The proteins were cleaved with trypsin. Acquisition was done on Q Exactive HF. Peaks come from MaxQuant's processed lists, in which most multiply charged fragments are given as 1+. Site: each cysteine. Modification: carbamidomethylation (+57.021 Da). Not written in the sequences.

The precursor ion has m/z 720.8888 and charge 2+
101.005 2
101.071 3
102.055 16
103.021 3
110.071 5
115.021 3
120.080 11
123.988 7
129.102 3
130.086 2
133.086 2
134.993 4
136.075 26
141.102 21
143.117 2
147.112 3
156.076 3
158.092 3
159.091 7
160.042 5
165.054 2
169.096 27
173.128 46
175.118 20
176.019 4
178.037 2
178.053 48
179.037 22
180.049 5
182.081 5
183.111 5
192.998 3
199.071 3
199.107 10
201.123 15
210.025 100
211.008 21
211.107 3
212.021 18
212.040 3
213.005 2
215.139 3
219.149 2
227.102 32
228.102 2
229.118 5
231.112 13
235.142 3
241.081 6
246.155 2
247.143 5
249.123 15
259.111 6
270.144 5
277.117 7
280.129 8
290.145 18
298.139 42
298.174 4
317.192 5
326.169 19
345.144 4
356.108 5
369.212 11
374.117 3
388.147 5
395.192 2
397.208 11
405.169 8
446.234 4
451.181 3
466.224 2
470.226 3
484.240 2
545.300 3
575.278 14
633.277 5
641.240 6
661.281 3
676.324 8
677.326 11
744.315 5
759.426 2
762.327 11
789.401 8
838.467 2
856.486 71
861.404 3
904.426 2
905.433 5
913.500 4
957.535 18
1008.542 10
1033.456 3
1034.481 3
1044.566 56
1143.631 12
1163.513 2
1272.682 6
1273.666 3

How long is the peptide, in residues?
Peptide length = 14 residues.

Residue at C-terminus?
The residue is arginine (R).

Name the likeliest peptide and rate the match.
APQ(+0.98)VSTPTLVEAAR - very strong, 99%

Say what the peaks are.
175.118 -> y1, 246.155 -> y2, 317.192 -> y3, 446.234 -> y4, 545.300 -> y5, 759.426 -> y7, 856.486 -> y8, 957.535 -> y9, 1044.566 -> y10, 1143.631 -> y11, 1272.682 -> y12, 169.096 -> b2, 298.139 -> b3, 397.208 -> b4, 484.240 -> b5, 158.092 -> y1-NH3, 838.467 -> y8-H2O, 280.129 -> b3-H2O, 466.224 -> b5-H2O, 141.102 -> a2, 270.144 -> a3, 369.212 -> a4, 326.169 -> PQ(+0.98)V internal, 102.055 -> immonium E

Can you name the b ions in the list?
b2, b3, b4 and b5.

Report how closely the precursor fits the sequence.
The computed m/z is 720.8883; the error is therefore +0.7 ppm.

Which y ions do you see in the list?
y1, y2, y3, y4, y5, y7, y8, y9, y10, y11 and y12.

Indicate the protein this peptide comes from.
Albumin (Alb, P07724), residues 439 to 452.